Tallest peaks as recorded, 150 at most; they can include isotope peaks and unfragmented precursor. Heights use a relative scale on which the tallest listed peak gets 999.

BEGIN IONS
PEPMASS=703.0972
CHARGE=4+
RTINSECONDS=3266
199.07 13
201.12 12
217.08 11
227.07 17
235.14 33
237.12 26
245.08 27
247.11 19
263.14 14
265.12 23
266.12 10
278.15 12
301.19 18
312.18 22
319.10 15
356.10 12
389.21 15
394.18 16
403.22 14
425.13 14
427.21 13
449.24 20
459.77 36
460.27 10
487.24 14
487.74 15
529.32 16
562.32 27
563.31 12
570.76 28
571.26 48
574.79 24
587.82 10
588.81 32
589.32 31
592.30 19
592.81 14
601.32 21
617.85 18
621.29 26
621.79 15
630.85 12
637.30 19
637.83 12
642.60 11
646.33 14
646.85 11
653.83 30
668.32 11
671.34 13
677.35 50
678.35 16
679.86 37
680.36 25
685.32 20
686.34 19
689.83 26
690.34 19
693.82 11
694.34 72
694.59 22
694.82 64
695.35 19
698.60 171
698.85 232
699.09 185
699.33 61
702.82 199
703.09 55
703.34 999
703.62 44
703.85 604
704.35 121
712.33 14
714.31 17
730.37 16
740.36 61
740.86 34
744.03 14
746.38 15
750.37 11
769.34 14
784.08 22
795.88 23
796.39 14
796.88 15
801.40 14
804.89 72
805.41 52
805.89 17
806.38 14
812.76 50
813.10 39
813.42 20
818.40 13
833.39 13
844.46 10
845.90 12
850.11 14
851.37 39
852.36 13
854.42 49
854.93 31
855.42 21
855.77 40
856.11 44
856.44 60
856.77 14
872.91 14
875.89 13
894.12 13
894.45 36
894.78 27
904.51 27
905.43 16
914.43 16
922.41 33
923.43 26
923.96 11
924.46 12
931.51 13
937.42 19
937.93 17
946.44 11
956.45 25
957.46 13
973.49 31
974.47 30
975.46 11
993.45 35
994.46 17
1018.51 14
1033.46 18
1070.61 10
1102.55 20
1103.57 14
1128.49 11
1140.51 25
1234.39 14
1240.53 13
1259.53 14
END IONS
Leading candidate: EDESIRPFKVETSDEEIKDLHHR
Confidence: very high, 99%
Chemical formula: C120H189N35O43
Monoisotopic mass: 2808.3678 Da
Intensity explained: 32%
Cleavages seen: 16 of 22
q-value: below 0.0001
Measured neutral mass: 2808.360 Da
Marked peaks: 312.18: y2 | 449.24: y3 | 562.32: y4 | 677.35: y5 | 403.22: y6^2 | 459.77: y7^2 | 588.81: y9^2 | 646.33: y10^2 | 689.83: y11^2 | 740.36: y12^2 | 804.89: y13^2 | 854.42: y14^2 | 812.76: y20^3 | 855.77: y21^3 | 894.12: y22^3 | 245.08: b2 | 974.47: b8 | 1102.55: b9 | 601.32: b10^2 | 946.44: b16^2 | 833.39: b21^3 | 795.88: y13-H2O^2 | 845.90: y14-NH3^2 | 227.07: b2-H2O | 356.10: b3-H2O | 712.33: b6-H2O | 956.45: b8-H2O | 592.30: b10-H2O^2 | 872.91: b15-H2O^2 | 937.42: b16-H2O^2 | 217.08: a2 | 698.60: precursor-H2O^4 | 698.85: precursor-NH3^4 | 201.12: int SI | 529.32: int RPFK | 460.27: y7^2+i | 563.31: y4+i | 592.81: b10-H2O^2+i | 690.34: y11^2+i | 699.09: precursor-NH3^4+i | 740.86: y12^2+i | 813.10: y20^3+i | 854.93: y14^2+i | 856.11: y21^3+i | 856.44: y21^3+2i | 856.77: y21^3+3i | 894.45: y22^3+i | 894.78: y22^3+2i | 937.93: b16-H2O^2+i

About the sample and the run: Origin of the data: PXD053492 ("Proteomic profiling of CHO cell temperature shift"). The origin of the sample is Cricetulus griseus. Sample details: strain: CHO-K1 (monoclonal antibody producing); material: cells; medium: SFM-II; treatment: 37 °C (no shift). Proteins were cut into peptides with trypsin. Acquisition: HCD on Orbitrap Eclipse.